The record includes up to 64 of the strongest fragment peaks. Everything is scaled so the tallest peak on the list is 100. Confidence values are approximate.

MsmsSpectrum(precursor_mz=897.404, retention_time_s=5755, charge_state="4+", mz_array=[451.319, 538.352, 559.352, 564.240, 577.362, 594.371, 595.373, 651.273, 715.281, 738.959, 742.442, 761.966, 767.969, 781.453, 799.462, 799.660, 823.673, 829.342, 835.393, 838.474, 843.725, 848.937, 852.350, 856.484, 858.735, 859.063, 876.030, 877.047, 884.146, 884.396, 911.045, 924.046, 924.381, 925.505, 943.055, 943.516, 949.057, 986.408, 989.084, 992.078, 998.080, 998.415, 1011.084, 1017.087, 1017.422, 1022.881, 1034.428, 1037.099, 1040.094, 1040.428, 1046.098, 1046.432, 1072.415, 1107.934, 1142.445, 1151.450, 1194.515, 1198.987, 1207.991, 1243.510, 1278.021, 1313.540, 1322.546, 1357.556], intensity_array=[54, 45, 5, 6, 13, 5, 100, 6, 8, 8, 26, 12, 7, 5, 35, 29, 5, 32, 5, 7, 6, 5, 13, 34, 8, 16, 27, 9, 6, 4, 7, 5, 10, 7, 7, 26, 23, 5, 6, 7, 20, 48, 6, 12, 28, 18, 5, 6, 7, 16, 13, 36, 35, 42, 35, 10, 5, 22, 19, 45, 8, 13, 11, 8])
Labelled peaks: y1 at 451.319; y2 at 538.352; y3 at 595.373; y4 at 742.442; y5 at 799.462; y6 at 856.484; y7 at 943.516; b15^2+ at 1022.881; b16^2+ at 1072.415; b17^2+ at 1107.934; b18^2+ at 1151.450; b19^2+ at 1207.991; b20^2+ at 1243.510; b22^2+ at 1322.546; y3-18 at 577.362; y5-18 at 781.453; y6-18 at 838.474; y7-18 at 925.505; b18-18^2+ at 1142.445; b19-18^2+ at 1198.987; b20-98^2+ at 1194.515; b21-18^2+ at 1278.021; b22-18^2+ at 1313.540; b23-17^2+ at 1357.556
Peptide: (tmtpro)-DSQDTS(ph)AEQSDHDDEVASLASASGGFGSK(tmtpro) (prob. 30%); else (tmtpro)-DS(ph)QDTSAEQSDHDDEVASLASASGGFGSK(tmtpro) (prob. 30%); else (tmtpro)-DSQDT(ph)SAEQSDHDDEVASLASASGGFGSK(tmtpro) (prob. 25%); else (tmtpro)-DSQDTSAEQS(ph)DHDDEVASLASASGGFGSK(tmtpro) (prob. 5%)
Taxon: Mus musculus

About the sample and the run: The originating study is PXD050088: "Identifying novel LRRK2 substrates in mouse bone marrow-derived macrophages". The sample material stems from Mus musculus. Digestion protease: trypsin. The instrument in this experiment was Orbitrap Eclipse; ions were fragmented by CID.